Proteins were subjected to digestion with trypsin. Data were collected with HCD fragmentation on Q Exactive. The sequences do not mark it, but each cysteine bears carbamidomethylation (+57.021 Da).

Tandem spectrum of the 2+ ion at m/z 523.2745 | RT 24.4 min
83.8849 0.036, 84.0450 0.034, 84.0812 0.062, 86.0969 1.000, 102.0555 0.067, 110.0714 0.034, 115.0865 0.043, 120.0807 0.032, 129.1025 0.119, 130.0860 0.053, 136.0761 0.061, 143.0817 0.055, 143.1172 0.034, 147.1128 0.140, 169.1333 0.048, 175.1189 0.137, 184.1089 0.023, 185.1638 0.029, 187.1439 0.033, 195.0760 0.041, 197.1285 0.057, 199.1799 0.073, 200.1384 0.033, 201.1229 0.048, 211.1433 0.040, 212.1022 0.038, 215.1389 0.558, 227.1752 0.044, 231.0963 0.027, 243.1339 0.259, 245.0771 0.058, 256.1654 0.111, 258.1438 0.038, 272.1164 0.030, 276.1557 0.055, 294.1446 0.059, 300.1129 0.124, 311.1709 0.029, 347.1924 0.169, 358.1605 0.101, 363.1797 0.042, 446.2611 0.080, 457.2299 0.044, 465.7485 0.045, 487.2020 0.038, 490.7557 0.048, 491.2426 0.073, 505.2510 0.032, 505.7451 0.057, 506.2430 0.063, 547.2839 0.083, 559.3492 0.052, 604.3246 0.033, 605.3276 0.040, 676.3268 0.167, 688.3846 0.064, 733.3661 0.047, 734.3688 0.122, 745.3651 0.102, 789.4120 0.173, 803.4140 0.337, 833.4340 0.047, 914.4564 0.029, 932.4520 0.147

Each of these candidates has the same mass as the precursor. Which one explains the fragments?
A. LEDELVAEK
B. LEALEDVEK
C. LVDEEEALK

A, sequence LEDELVAEK. Match counts for b and y ions: 11 for A, 5 for B and 3 for C.

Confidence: near certain, 99%
Interpreted peaks: 147.1128 y1, 276.1557 y2, 347.1924 y3, 446.2611 y4, 559.3492 y5, 688.3846 y6, 803.4140 y7, 932.4520 y8, 243.1339 b2, 358.1605 b3, 487.2020 b4, 129.1025 y1-H2O, 130.0860 y1-NH3, 258.1438 y2-H2O, 215.1389 a2, 245.0771 internal ED, 457.2299 internal DELV, 84.0450 immonium E-H2O, 84.0812 immonium K-NH3, 86.0969 immonium L/I, 102.0555 immonium E
Probably mixed in: NPVEIQGMR, charge 2, m/z 522.27; its peaks: 175.1189 y1, 212.1022 b2, 311.1709 b3, 363.1797 y3, 491.2426 y4, 604.3246 y5, 733.3661 y6